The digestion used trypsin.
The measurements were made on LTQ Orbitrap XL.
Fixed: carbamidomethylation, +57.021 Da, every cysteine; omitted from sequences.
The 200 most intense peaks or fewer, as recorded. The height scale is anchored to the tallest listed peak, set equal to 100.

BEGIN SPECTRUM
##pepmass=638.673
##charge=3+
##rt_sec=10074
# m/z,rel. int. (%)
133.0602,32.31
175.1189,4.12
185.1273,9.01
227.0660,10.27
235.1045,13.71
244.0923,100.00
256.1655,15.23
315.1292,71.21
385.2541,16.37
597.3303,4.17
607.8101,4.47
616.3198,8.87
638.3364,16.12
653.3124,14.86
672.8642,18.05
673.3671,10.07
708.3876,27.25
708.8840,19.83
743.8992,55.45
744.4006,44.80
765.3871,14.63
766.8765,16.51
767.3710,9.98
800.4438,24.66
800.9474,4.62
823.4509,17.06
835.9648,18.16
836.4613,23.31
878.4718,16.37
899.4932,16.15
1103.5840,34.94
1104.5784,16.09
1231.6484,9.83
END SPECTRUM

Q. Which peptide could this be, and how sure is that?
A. DQALAALQGFGEKAEPLR, 99%

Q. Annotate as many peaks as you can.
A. 175.1189 [y1] | 185.1273 [internal-AL] | 227.0660 [b2-NH3] | 244.0923 [b2] | 256.1655 [internal-ALA] | 315.1292 [b3] | 385.2541 [y3] | 607.8101 [y11-NH3++] | 616.3198 [y11++] | 672.8642 [y12++] | 673.3671 [y12++ 13C] | 708.3876 [y13++] | 708.8840 [y13++ 13C] | 743.8992 [y14++] | 744.4006 [y14++ 13C] | 765.3871 [b15++] | 800.4438 [y15++] | 800.9474 [y15++ 13C] | 835.9648 [y16++] | 836.4613 [y16++ 13C] | 899.4932 [y8] | 1103.5840 [y10] | 1104.5784 [y10 13C] | 1231.6484 [y11]